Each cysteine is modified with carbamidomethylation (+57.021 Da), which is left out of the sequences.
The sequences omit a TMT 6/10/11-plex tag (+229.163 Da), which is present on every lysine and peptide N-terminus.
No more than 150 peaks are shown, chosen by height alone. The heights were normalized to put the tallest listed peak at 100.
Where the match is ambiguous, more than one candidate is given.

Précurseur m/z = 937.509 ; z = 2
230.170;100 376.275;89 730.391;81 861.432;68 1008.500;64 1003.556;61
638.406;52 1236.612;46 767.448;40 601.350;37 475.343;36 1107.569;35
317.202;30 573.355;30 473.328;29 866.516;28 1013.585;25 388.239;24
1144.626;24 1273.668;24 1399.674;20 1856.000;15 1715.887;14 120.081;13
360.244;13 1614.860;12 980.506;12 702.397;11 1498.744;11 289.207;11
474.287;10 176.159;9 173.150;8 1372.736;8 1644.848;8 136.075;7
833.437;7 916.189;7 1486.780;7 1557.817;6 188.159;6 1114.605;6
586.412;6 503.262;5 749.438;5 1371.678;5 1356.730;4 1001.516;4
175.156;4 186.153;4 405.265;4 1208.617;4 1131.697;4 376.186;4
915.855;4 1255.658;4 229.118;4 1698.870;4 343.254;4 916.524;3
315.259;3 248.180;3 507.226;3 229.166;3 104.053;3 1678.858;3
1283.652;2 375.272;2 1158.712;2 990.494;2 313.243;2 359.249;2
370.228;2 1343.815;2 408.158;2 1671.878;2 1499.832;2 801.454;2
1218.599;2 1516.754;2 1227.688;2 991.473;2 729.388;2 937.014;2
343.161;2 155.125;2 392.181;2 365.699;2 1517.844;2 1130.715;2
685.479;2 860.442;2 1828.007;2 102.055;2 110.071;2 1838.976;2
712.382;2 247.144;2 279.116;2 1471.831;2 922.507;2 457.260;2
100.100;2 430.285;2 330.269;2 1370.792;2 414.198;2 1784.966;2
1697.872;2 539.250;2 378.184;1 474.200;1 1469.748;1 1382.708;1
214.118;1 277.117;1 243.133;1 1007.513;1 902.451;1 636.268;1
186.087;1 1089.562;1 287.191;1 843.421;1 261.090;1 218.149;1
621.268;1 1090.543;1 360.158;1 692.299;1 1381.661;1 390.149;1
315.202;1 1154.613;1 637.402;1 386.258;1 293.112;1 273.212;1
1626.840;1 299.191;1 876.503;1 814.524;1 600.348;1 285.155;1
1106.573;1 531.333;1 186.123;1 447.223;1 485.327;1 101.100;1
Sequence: SANVEMFVEYVK
Match probability: 99%
Chemical formula: C80[13C]8H138N16[15N]2O24S; Calculated mass: 1873.0061 Da; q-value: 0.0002; Source protein: PH domain-containing protein (ACR79_07795, A0A0D3QAJ7); Observed mass: 1873.003 Da
Peaks accounted for: 102.055: imm(E), 104.053: imm(M), 120.081: imm(F), 136.075: imm(Y), 186.087: internal-AN, 186.123: internal-NV-CO, 214.118: internal-NV, 229.118: internal-VE, 230.170: whole tag, 247.144: internal-FV, 261.090: internal-EM, 279.116: internal-MF, 285.155: internal-ANV, 289.207: a1, 293.112: internal-EY, 317.202: b1, 343.161: internal-NVE, 359.249: y1-NH3, 360.158: internal-VEM, 360.244: a2, 370.228: b2-H2O, 376.186: internal-FVE, 376.275: y1, 378.184: internal-MFV, 388.239: b2, 390.149: internal-EMF-H2O, 392.181: internal-VEY, 408.158: internal-EMF, 414.198: internal-ANVE, 474.200: internal-NVEM, 474.287: a3, 475.343: y2, 507.226: internal-VEMF, 539.250: internal-FVEY, 573.355: a4, 601.350: b4, 638.406: y3, 702.397: a5, 712.382: b5-H2O, 730.391: b5, 749.438: y4-H2O, 767.448: y4, 833.437: a6, 843.421: b6-H2O, 861.432: b6, 866.516: y5, 980.506: a7, 990.494: b7-H2O, 991.473: b7-NH3, 1008.500: b7, 1013.585: y6, 1089.562: b8-H2O, 1090.543: b8-NH3, 1107.569: b8, 1144.626: y7, 1208.617: a9, 1218.599: b9-H2O, 1236.612: b9, 1255.658: y8-H2O, 1273.668: y8, 1371.678: a10, 1372.736: y9, 1381.661: b10-H2O, 1399.674: b10, 1469.748: y10-NH3, 1486.780: y10, 1498.744: b11, 1557.817: y11

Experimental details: Organism(s): Staphylococcus aureus. Cells or lysate treated with ticagrelor doses, heated across a temperature range; soluble protein collected, processed by modified SP3, trypsin-digested, TMT-labelled, analysed by shotgun LC-MS/MS on a Q Exactive Orbitrap. Sample details: tmt mix: ticagrelor doses and temperatures (2D thermal proteome profiling). Proteolytic enzyme: trypsin. The spectra were recorded on Q Exactive.